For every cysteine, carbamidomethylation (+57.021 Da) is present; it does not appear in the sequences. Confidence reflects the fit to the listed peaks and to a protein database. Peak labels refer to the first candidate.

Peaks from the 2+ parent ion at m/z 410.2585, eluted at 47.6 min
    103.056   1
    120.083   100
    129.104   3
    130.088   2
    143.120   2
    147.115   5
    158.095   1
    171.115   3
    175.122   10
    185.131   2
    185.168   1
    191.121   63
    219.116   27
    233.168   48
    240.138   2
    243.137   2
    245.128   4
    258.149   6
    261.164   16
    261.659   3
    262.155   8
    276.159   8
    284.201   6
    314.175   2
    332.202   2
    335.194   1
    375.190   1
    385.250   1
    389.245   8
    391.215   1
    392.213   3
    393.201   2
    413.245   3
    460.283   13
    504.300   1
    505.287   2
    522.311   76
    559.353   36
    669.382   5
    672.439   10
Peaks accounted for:
mz,ion
147.115,y1 +K
276.159,y2 +E
389.245,y3 +L
460.283,y4 +A
559.353,y5 +V
672.439,y6 +L
261.164,b2 +FL
129.104,y1-H2O
130.088,y1-NH3
258.149,y2-H2O
233.168,a2
143.120,internal VA-CO
171.115,internal VA
185.131,internal AL
243.137,internal LE
284.201,internal LVA
314.175,internal ALE
413.245,internal VALE
120.083,imm F
Top hit: FLVALEK
Chance of being right: 60%
Alternatives: FLVAIEK, 35%
Neutral mass: 818.502 Da

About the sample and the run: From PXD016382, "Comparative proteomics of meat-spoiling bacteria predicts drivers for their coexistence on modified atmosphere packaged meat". Proteins were cut into peptides with trypsin. Fragmentation by HCD; spectra measured on Q Exactive HF-X.